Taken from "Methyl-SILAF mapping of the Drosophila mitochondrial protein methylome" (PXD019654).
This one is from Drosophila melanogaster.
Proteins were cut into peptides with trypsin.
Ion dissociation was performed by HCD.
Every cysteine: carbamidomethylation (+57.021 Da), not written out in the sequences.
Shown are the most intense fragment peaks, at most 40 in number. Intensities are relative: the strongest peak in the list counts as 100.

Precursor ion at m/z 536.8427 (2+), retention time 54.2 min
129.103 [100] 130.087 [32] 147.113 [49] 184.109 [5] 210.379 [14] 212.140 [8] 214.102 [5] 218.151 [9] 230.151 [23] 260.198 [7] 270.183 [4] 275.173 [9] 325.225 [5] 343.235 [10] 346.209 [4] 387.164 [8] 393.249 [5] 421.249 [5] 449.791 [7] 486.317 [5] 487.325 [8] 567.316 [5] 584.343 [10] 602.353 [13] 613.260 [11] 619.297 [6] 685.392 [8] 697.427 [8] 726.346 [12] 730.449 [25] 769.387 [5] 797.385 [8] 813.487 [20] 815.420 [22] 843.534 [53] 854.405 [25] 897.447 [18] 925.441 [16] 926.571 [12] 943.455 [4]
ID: TKLKDNLIK
Confidence in the match: high
Other contenders: none
Formula: C48H89N13O14; Error: +5.3 ppm; Share of listed intensity explained: 63%; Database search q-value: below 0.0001
Peak identities: 147.113 [y(1)], 260.198 [y(2)], 487.325 [y(4)], 602.353 [y(5)], 730.449 [y(6)], 843.534 [y(7)], 486.317 [y(8)++], 230.151 [b(2)], 343.235 [b(3)], 813.487 [b(7)], 926.571 [b(8)], 129.103 [y(1)-H2O], 130.087 [y(1)-NH3], 584.343 [y(5)-H2O], 212.140 [b(2)-H2O], 325.225 [b(3)-H2O]